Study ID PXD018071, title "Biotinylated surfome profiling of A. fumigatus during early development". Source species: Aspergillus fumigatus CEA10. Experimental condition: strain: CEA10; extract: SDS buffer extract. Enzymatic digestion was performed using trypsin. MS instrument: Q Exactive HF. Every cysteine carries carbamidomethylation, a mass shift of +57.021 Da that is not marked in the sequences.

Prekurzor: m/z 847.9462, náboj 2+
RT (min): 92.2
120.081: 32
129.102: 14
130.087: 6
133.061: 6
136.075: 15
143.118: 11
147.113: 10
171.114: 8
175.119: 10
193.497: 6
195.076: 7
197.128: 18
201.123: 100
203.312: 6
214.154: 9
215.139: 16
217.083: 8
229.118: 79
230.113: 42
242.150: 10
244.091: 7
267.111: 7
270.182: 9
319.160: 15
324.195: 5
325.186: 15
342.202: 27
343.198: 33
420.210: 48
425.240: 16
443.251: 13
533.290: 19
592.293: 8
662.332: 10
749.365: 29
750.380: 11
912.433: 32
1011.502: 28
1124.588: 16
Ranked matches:
#1 DIITQIVYSEITGDK (prob. 0.99)
Calculated monoisotopic mass: 1693.8774 Da | Matched intensity: 83% | Bond coverage: 12 of 14 | Organism: Aspergillus fumigatus | Observed mass: 1693.878 Da | Order not fixed by the main ion series: D1-I2, G13-D14
Ion assignments:
201.123,a2
229.118,b2
420.210,y4
230.113,TQ internal
343.198,ITQ internal
912.433,y8
749.365,y7
1011.502,y9
342.202,b3
533.290,y5
197.128,IT-H2O internal
215.139,IT internal
1124.588,y10
425.240,b4-H2O
136.075,imm Y
325.186,ITQ-H2O internal
319.160,y3
129.102,y1-H2O
443.251,b4
147.113,y1
662.332,y6
242.150,QI internal
214.154,QI-CO internal
217.083,SE internal
130.087,y1-NH3
324.195,b3-H2O